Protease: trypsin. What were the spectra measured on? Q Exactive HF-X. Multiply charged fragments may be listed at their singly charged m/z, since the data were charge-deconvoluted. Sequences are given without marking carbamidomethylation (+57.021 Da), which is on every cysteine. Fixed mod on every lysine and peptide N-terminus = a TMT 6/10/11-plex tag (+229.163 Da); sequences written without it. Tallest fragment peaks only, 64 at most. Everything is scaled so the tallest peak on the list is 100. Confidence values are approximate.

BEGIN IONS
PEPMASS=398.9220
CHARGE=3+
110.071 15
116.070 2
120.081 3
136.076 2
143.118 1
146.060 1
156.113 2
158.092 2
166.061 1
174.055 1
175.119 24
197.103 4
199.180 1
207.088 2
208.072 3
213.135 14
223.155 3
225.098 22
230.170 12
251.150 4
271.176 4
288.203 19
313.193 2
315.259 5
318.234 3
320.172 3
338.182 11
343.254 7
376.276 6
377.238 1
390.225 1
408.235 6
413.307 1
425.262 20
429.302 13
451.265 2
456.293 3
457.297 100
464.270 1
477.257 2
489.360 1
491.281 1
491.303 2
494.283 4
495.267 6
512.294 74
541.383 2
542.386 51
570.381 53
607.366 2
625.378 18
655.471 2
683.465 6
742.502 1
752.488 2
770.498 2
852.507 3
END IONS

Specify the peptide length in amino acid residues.
It has 9 residues.

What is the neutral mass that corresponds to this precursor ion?
1193.744 Da = 3 × (m/z − 1.00728).

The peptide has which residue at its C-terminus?
Arginine, R.

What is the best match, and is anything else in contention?
LGGLLSHLR
How sure: 99%

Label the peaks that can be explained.
175.119 [y1+]; 288.203 [y2+]; 425.262 [y3+]; 213.135 [y3++]; 512.294 [y4+]; 625.378 [y5+]; 313.193 [y5++]; 852.507 [y8+]; 343.254 [b1+]; 457.297 [b3+]; 570.381 [b4+]; 683.465 [b5+]; 770.498 [b6+]; 158.092 [y1-NH3+]; 271.176 [y2-NH3+]; 408.235 [y3-NH3+]; 494.283 [y4-H2O+]; 495.267 [y4-NH3+]; 607.366 [y5-H2O+]; 752.488 [b6-H2O+]; 315.259 [a1+]; 429.302 [a3+]; 542.386 [a4+]; 655.471 [a5+]; 742.502 [a6+]; 197.103 [int SH-CO]; 207.088 [int SH-H2O]; 223.155 [int HL-CO]; 225.098 [int SH]; 251.150 [int HL]; 320.172 [int LSH-H2O]; 338.182 [int LSH]; 451.265 [int LLSH]; 110.071 [imm. H]; 230.170 [cleaved tag]

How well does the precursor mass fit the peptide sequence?
Using the theoretical m/z of 398.9222, one obtains an error of -0.5 ppm.

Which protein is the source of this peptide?
E3 ubiquitin-protein ligase RNF123 (RNF123, Q5XPI4), residues 605 to 613.

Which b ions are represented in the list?
b1, b3, b4, b5 and b6.